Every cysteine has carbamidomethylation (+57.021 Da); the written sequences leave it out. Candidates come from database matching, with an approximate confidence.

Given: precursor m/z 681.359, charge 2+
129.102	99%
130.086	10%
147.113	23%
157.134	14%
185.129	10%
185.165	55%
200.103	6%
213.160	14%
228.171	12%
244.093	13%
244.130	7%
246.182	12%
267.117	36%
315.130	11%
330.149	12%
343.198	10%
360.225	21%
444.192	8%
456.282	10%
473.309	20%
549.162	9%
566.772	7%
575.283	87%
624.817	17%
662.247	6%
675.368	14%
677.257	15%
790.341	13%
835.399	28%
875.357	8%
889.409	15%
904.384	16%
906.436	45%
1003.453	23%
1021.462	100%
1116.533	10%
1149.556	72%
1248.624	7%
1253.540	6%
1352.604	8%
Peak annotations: 129.10 y1-H2O, 130.09 y1-NH3, 147.11 y1, 185.17 a2, 213.16 b2, 228.17 y2-H2O, 244.13 internal-KD, 246.18 y2, 343.20 y3-NH3, 360.23 y3, 456.28 b4, 473.31 y4, 566.77 y10-NH3++, 575.28 y10++, 624.82 y11++, 675.37 y6, 835.40 y7, 889.41 b8, 906.44 y8, 1003.45 y9-H2O, 1021.46 y9, 1116.53 b10, 1149.56 y10, 1248.62 y11
ID: IVKDACSDINVK [99%]
Monoisotopic mass: 1360.7021 Da | Bonds covered: 10 of 11 | Observed mass: 1360.703 Da | Residues whose order the peaks leave open: S7-D8

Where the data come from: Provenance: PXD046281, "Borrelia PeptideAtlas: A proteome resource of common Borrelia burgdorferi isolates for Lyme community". Sample source (organism): Borreliella burgdorferi. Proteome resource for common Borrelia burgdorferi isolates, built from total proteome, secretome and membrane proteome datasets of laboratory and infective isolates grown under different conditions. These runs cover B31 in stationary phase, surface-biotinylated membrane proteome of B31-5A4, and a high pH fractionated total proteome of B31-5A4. The sample: run type: fraction series; strain: B31-5A4; extract: total proteome, high pH reversed-phase fractionation; fraction: fraction 10.